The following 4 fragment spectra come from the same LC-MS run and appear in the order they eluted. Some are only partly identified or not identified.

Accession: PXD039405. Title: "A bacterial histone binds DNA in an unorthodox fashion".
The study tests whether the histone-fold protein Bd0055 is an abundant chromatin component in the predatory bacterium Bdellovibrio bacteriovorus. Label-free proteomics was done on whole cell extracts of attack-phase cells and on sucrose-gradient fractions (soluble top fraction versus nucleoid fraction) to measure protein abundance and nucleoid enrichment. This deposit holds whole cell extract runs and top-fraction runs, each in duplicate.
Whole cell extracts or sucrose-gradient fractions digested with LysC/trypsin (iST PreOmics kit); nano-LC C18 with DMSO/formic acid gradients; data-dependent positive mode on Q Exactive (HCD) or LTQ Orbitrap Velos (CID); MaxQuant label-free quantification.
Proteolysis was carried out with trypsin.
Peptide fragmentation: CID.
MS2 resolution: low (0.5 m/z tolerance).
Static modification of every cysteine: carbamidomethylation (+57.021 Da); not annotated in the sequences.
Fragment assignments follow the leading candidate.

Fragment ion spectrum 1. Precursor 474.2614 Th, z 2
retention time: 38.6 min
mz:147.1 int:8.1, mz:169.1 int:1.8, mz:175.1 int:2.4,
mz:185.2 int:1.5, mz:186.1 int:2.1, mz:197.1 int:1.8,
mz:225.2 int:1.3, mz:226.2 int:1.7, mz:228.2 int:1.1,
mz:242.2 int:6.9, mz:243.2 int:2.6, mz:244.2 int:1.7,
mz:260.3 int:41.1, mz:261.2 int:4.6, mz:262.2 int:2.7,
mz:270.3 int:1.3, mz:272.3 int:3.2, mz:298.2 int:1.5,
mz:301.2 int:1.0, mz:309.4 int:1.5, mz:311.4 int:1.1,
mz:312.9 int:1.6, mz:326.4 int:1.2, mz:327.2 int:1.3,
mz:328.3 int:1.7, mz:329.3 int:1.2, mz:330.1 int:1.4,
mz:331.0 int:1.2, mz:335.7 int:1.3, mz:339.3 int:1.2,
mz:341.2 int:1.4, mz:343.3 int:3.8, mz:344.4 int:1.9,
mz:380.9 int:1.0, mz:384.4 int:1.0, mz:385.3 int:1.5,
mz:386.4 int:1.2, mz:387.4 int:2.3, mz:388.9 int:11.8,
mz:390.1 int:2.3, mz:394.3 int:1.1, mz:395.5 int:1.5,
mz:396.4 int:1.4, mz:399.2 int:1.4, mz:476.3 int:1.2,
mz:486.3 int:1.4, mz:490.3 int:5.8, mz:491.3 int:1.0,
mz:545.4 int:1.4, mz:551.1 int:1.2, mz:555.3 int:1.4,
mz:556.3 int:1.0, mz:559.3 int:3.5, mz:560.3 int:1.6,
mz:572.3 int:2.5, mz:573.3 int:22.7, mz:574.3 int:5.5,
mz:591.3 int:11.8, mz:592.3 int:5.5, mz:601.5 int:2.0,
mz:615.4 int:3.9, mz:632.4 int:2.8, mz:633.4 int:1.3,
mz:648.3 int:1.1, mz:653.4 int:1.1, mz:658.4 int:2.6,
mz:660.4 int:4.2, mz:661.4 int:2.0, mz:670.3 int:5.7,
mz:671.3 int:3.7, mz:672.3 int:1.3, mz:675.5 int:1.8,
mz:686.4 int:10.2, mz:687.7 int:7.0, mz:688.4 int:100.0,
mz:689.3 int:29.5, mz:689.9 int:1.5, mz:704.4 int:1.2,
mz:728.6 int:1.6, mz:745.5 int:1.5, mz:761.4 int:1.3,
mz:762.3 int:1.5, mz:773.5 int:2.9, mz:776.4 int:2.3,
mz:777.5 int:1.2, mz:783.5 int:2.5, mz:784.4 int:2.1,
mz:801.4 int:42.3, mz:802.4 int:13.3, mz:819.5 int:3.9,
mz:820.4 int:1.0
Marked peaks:
ion	m/z
b6	688.4
b7	801.4
y2	260.3
b6 M+1	689.3
b7 M+1	802.4
y1	147.1
y2-H2O	242.2
b6-H2O	670.3
a6	660.4
y5-NH3	615.4
b5	559.3
y5	632.4
b7-H2O	783.5
a2	175.1
b5 M+1	560.3
y5 M+1	633.4
Best candidate: DSLRSEIK
P(correct): 0.95
Also possible: none
Mass error: -0.1 ppm

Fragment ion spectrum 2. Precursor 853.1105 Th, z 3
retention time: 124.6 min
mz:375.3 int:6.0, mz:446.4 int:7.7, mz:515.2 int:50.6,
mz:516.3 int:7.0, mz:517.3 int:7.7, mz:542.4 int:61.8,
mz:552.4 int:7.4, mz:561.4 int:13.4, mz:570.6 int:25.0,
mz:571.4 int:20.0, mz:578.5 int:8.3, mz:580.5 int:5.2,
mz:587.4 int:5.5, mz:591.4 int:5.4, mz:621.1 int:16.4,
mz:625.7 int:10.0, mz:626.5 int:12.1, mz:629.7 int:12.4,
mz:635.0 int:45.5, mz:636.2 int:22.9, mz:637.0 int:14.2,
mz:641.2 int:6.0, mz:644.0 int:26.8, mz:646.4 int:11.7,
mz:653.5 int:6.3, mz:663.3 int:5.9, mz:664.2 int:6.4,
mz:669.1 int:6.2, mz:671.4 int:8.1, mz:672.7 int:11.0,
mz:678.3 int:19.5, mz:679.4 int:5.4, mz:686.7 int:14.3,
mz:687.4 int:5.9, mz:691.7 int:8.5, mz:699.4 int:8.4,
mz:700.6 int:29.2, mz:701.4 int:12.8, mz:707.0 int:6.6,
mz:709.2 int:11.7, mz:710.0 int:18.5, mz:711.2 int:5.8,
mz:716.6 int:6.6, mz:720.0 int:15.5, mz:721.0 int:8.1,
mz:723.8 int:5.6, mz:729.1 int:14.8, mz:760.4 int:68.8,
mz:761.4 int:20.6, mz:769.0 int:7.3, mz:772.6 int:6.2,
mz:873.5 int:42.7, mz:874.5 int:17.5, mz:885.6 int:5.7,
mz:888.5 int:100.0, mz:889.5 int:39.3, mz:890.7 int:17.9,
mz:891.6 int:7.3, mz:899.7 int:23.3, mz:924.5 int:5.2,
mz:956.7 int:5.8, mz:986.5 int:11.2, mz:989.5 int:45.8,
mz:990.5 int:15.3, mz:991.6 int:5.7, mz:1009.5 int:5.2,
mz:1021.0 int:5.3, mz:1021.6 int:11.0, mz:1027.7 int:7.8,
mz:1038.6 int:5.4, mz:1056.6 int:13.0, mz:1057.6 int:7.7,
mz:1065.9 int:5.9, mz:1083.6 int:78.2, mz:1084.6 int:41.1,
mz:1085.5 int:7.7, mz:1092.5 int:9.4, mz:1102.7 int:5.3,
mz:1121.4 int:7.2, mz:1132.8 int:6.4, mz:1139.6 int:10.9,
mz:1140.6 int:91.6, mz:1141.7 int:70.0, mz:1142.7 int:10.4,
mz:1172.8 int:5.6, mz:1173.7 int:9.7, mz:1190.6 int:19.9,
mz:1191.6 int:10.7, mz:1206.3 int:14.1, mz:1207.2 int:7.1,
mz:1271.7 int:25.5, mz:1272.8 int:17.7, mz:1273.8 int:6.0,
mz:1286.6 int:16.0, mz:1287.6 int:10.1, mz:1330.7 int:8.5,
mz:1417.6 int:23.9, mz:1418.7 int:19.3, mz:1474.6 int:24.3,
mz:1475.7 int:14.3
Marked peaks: none made
Best candidate: unknown

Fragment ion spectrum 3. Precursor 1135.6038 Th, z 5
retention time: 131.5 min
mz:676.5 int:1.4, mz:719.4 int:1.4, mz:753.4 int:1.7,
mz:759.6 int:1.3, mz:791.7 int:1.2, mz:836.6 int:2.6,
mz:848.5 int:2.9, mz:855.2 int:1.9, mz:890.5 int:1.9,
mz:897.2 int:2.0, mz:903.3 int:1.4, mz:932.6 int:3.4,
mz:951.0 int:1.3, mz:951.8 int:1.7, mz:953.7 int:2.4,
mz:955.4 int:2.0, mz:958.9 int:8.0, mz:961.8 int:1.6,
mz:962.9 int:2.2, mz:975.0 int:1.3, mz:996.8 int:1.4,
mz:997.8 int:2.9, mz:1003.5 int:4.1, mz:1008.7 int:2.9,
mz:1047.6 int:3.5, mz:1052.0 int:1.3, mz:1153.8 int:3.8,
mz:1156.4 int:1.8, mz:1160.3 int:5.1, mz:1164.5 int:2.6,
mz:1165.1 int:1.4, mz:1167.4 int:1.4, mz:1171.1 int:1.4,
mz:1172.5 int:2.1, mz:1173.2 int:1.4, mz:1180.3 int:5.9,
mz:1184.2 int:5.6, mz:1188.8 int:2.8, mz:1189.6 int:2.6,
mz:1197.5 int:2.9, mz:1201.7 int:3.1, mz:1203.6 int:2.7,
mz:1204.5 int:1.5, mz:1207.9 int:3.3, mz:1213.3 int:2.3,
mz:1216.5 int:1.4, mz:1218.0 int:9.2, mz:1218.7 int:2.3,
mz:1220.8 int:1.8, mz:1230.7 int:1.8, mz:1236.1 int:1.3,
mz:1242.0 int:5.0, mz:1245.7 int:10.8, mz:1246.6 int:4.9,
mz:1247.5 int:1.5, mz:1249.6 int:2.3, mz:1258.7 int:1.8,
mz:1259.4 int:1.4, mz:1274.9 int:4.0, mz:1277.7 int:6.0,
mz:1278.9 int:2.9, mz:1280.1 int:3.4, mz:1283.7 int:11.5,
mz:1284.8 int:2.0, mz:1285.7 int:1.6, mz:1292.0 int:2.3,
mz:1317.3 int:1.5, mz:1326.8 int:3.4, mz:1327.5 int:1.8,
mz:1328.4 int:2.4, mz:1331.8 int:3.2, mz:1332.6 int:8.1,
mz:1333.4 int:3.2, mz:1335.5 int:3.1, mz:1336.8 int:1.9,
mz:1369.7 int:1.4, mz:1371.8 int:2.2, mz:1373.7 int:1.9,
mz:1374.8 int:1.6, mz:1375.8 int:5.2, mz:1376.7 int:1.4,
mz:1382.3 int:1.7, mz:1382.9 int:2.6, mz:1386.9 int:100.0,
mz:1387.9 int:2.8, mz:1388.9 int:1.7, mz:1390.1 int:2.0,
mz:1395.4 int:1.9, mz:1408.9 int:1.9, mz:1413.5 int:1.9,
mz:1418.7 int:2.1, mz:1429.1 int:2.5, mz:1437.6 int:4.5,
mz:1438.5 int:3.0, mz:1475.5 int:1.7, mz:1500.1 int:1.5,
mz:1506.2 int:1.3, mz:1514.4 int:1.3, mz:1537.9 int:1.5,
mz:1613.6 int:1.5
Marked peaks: none made
Best candidate: none found

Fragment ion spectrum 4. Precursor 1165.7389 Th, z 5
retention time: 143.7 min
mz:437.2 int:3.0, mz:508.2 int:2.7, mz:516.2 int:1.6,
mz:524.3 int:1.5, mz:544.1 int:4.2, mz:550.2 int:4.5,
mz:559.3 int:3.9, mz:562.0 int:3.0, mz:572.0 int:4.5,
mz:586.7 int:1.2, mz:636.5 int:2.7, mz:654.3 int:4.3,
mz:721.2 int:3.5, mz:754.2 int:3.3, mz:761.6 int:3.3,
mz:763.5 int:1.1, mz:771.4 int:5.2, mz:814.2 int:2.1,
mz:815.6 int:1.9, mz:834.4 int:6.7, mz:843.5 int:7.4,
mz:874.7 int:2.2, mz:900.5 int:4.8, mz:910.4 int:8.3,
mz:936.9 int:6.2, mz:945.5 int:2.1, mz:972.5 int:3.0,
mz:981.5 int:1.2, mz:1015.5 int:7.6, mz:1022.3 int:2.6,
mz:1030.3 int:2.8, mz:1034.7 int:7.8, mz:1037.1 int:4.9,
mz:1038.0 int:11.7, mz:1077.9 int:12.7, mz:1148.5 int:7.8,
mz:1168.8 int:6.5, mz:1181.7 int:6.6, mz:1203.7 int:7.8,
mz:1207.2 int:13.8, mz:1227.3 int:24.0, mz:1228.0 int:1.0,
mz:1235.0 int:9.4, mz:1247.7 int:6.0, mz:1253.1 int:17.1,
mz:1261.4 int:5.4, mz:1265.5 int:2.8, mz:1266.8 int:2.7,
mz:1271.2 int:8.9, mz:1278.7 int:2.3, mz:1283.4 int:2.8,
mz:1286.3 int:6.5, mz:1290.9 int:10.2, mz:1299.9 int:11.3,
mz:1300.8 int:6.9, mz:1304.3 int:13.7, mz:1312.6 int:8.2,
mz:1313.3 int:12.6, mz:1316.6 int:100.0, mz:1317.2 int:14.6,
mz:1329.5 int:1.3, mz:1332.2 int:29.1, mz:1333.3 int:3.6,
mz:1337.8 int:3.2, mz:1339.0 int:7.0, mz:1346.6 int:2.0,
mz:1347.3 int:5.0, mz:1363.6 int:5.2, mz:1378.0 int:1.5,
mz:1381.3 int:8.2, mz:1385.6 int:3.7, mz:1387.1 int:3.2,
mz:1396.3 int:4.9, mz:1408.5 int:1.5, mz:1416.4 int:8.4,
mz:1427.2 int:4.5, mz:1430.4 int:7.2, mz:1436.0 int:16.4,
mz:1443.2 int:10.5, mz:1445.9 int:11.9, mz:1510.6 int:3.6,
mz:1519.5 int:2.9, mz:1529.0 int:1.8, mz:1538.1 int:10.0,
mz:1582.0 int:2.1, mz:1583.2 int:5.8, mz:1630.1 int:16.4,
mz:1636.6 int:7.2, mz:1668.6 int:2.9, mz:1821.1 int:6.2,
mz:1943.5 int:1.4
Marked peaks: none made
Best candidate: unknown